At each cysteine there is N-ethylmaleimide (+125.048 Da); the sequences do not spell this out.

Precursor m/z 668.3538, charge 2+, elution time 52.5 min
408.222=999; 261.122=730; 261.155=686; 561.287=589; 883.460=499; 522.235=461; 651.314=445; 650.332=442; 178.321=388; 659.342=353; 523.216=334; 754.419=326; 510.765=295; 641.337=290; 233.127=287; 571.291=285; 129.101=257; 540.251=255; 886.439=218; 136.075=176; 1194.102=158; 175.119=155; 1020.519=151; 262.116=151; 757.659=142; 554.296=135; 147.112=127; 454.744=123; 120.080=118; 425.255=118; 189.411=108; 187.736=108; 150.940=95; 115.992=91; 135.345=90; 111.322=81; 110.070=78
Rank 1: LTTHELSEIHR, very high, 99%
Modified residues: none; Elemental formula: C57H94N18O19; Theoretical neutral mass: 1334.6943 Da; Explained intensity: 29%
Ion assignments:
ion	m/z
y1	175.119
y3	425.255
y4	554.296
y5	641.337
y6	754.419
y7	883.460
y8	1020.519
y8++	510.765
y9++	561.287
p-H2O++	659.342
imm(H)	110.070

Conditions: Species in the dataset: Yarrowia lipolytica and Rhodotorula toruloides. Conditions of this sample: strain: IFO0880; material: cells; method: label-free data-dependent acquisition, Orbitrap Fusion Lumos. Digest: trypsin. The experiment used HCD for fragmentation.